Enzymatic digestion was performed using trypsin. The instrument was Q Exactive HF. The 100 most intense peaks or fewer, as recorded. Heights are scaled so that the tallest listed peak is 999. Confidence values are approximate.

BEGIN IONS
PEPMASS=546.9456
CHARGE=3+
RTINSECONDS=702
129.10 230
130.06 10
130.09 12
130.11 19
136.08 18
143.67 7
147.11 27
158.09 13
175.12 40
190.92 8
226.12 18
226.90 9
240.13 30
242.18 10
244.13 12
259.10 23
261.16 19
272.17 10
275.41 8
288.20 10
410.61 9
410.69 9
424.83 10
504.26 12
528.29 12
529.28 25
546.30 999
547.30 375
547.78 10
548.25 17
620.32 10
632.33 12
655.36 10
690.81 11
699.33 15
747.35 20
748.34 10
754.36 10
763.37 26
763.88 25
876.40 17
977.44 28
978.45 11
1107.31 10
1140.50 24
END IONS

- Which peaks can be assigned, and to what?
  y1 +K (147.11); y2 +N (261.16); y5 +EEL (632.33); y7 +DE (876.40); y8 +T (977.44); y9 +Y (1140.50); y11²⁺ +EK (699.33); y12²⁺ +K (763.37); b2 +IK (242.18); b8²⁺ (504.26); y1-H2O (129.10); y1-NH3 (130.09); y2-NH3 (244.13); y11-NH3²⁺ (690.81); y12-H2O²⁺ (754.36); Y immonium (136.08); y1-H2O isotope (130.11); y12²⁺ isotope (763.88)

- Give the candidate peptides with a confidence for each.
  IKEKYTDEEELNK
Est. probability: 99%
Also possible: none

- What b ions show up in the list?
  b2 and b8.